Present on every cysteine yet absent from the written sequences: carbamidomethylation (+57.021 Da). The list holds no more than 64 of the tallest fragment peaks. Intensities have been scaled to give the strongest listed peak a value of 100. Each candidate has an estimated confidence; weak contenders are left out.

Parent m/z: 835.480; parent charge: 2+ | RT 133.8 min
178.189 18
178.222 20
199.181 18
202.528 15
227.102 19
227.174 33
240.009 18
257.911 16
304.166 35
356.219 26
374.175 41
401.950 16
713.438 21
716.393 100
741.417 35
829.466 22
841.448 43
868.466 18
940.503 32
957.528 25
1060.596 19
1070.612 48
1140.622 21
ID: LLEMLIQLPANSVTK, 90%
Chemical formula: C75H132N18O22S
Matched intensity: 55%
Bonds covered: 6 of 14
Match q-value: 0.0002
Protein: GPI-anchor transamidase component PIGT (PIGT, Q969N2)
Position in protein: 427-441
Precursor neutral mass: 1668.945 Da
Stretches of unproven order: M4-L5, P9-K15
Ion assignments:
mz,ion
199.18,a2
227.17,b2
356.22,b3
374.18,internal LEM
713.44,b6
716.39,y7
829.47,y8
940.50,y9-17
957.53,y9
1070.61,y10

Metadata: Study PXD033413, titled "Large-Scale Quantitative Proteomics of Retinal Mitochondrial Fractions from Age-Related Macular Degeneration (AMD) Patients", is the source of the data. Source organism: Homo sapiens. The sample: material: retinal pigment epithelium, organelle-enriched fraction; clinical group: no AMD (Minnesota Grading System stage 1). Proteins were digested with trypsin. Instrument: Orbitrap Fusion Lumos.